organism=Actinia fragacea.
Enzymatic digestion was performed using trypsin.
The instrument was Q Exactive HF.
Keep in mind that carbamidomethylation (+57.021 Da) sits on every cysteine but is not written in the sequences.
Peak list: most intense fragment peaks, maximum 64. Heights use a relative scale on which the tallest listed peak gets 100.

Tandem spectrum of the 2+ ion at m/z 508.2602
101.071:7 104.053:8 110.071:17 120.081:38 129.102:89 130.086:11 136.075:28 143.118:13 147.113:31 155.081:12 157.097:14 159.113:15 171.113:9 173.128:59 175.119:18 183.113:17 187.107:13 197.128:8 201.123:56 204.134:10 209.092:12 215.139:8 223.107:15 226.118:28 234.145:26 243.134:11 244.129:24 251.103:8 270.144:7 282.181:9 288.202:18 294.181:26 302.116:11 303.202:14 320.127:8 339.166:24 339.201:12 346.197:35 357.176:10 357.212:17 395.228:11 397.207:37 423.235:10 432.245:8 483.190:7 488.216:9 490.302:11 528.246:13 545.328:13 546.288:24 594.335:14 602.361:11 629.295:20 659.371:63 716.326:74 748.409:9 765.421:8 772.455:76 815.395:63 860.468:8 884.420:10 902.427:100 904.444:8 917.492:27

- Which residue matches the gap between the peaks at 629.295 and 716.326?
  The step is 87.031; serine (S) has residue mass 87.032 and matches it.

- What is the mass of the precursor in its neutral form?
  Take the m/z, subtract 1.00728, multiply what remains by 2, and you get 1014.506 Da.

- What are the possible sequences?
  ISVSTMYSK - very strong, 99%

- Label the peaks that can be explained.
  * 104.053 = M immonium
* 129.102 = y1-H2O
* 130.086 = y1-NH3
* 136.075 = Y immonium
* 147.113 = y1
* 173.128 = a2
* 183.113 = b2-H2O
* 201.123 = b2
* 234.145 = y2
* 282.181 = b3-H2O
* 302.116 = int STM-H2O
* 320.127 = int STM
* 397.207 = y3
* 483.190 = int STMY
* 528.246 = y4
* 629.295 = y5
* 716.326 = y6
* 815.395 = y7
* 884.420 = y8-H2O
* 902.427 = y8

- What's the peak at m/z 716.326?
  For m/z 716.326, the assignment is y6: the last 6 residues (STMYSK), charge 1+.